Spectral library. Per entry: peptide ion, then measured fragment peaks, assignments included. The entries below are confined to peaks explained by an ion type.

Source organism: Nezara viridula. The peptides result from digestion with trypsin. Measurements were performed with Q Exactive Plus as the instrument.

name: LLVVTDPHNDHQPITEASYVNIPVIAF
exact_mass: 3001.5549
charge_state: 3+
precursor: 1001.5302
Mz: [214.117, 227.175, 237.123, 310.212, 326.243, 350.207, 377.179, 381.249, 425.311, 546.329, 641.385, 685.337, 790.411, 905.462, 905.964, 940.980, 975.487, 984.486, 1057.024, 1057.519, 1066.032, 1115.557, 1164.071, 1164.570, 1172.581, 1220.613, 1229.131, 1241.634, 1327.191, 1369.682, 1410.747, 1579.809]
i: [349, 3301, 2189, 5639, 2021, 1315, 374, 3148, 497, 4655, 1895, 394, 433, 871, 1263, 1578, 3100, 2315, 2539, 4179, 2724, 4078, 529, 988, 10000, 985, 6291, 357, 1007, 2413, 1194, 528]
assignment: ["internal-VN", "b2", "y2", "internal-IPV", "b3", "y3", "internal-YVN", "internal-PVIA", "b4", "y5", "b6", "b12++", "b14++", "b16++", "b16++ iso1", "b17++", "b18-H2O++", "b18++", "b19-H2O++", "b19-NH3++", "b19++", "b20++", "b21-NH3++", "b21-NH3++ iso1", "b21++", "b22-NH3++", "b22++", "b11", "b24++", "b12", "b26-NH3++", "b14"]
Confidence: near certain

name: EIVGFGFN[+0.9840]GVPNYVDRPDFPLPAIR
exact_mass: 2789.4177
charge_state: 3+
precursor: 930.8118
Mz: [197.128, 205.097, 215.139, 225.123, 243.134, 262.118, 304.164, 324.193, 361.184, 381.216, 399.222, 439.267, 518.298, 528.280, 546.295, 585.301, 591.344, 603.313, 666.428, 750.387, 779.920, 813.497, 885.470, 935.003, 963.516, 1012.521, 1021.032, 1025.581, 1094.564, 1114.550, 1123.074, 1181.686, 1196.619, 1225.130, 1274.656]
i: [466, 820, 5322, 823, 4316, 739, 703, 1388, 275, 1511, 891, 359, 1001, 443, 287, 393, 2083, 406, 416, 391, 706, 5167, 10000, 1196, 7836, 477, 6695, 298, 2623, 1029, 8356, 1189, 1847, 4065, 1218]
assignment: ["internal-VP", "internal-GF", "a2", "b2-H2O", "b2", "internal-GFG", "internal-VGF", "b3-H2O", "internal-VGFG", "b4-H2O", "b4", "y4-NH3", "a5", "b5-H2O", "b5", "b6-H2O", "y10++", "b6", "y6", "b7", "y13++", "y7", "y15++", "y16++", "y17++", "y18-NH3++", "y18++", "y9", "y19++", "y20-NH3++", "y20++", "y10", "y21++", "y22++", "y23++"]
Confidence: near certain

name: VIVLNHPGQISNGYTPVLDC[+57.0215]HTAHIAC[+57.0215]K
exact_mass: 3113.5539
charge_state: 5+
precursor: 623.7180
Mz: [259.104, 307.143, 310.211, 312.228, 322.140, 365.192, 378.181, 425.238, 464.258, 491.264, 507.915, 541.599, 549.251, 606.764, 628.328, 654.309, 663.307, 665.368, 699.359, 712.841, 752.358, 761.368, 800.404, 811.891, 921.929, 958.544, 1097.506, 1325.605, 1329.722]
i: [281, 1652, 272, 658, 562, 298, 1799, 783, 629, 688, 3386, 585, 1246, 1158, 671, 622, 3154, 1312, 323, 1143, 778, 10000, 944, 2087, 498, 634, 796, 296, 329]
assignment: ["internal-SNG", "y2", "internal-PVL", "b3", "internal-GYT", "internal-LNH", "y3", "internal-PVLD", "internal-VLNH", "y4", "y13+++", "y14+++", "y9++", "y10++", "y5", "y11-H2O++", "y11++", "b13++", "y6", "y12++", "y13-H2O++", "y13++", "y7", "y14++", "y16++", "b9", "y9", "y11", "b13"]
Confidence: near certain

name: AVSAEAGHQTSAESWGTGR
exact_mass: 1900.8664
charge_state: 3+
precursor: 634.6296
Mz: [131.081, 143.118, 159.076, 159.091, 171.112, 175.119, 195.087, 201.086, 232.138, 240.134, 246.124, 258.145, 266.125, 270.108, 274.120, 280.134, 288.119, 311.172, 333.187, 359.156, 390.208, 511.239, 576.287, 658.797, 663.323, 687.311, 713.825, 722.829, 778.343, 787.353, 792.361, 822.867, 857.380, 857.880, 863.399, 866.386, 950.433, 1051.475, 1162.517, 1179.535, 1373.604]
i: [432, 10000, 742, 1133, 3735, 303, 707, 228, 334, 383, 231, 914, 721, 223, 229, 308, 325, 424, 341, 268, 3845, 265, 2446, 1394, 3430, 362, 345, 2229, 792, 1225, 1418, 1420, 1373, 2089, 1198, 9155, 1888, 2573, 279, 2493, 246]
assignment: ["internal-SA-CO", "a2", "internal-SA", "imm(W)", "b2", "y1", "internal-GH", "internal-AE", "y2", "b3-H2O", "internal-SW-CO", "b3", "internal-HQ", "internal-SAE-H2O", "internal-SW", "y5-NH3++", "internal-SAE", "b4-H2O", "y3", "internal-SAEA", "y4", "b11-H2O++", "y5", "y12++", "y6", "y13++", "y14-H2O++", "y14++", "y15-H2O++", "y15++", "y7", "y16++", "y17-H2O++", "y17-NH3++", "y8", "y17++", "y9", "y10", "y11-NH3", "y11", "y13"]
Confidence: near certain